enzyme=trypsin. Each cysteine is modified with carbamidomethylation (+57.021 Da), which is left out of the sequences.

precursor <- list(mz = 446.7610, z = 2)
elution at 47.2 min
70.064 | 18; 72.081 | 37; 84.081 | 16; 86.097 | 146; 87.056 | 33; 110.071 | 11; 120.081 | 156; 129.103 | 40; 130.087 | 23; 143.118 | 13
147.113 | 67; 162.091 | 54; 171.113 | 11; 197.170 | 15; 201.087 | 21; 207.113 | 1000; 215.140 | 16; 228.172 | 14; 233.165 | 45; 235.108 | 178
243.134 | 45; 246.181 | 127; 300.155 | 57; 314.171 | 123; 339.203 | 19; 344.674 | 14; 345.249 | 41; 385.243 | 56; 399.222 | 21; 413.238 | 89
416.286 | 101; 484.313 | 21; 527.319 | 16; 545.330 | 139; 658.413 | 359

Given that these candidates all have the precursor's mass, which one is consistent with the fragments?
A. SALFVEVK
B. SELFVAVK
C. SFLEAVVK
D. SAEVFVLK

Which one? C, SFLEAVVK.

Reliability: 0.99
Explained peaks:
a2+	207.113
y6+	658.413
b2+	235.108
immonium F	120.081
immonium L/I	86.097
y5+	545.330
y2+	246.181
internal LEA	314.171
y4+	416.286
internal LEAV	413.238
y1+	147.113
internal EAV	300.155
internal LE	243.134
y3+	345.249
y1-H2O+	129.103
immonium V	72.081
y1-NH3+	130.087
internal EAVV	399.222
internal EA	201.087
internal LE-CO	215.140
y5-H2O+	527.319
immonium K-NH3	84.081
y2-H2O+	228.172
internal AV-CO	143.118
internal AV	171.113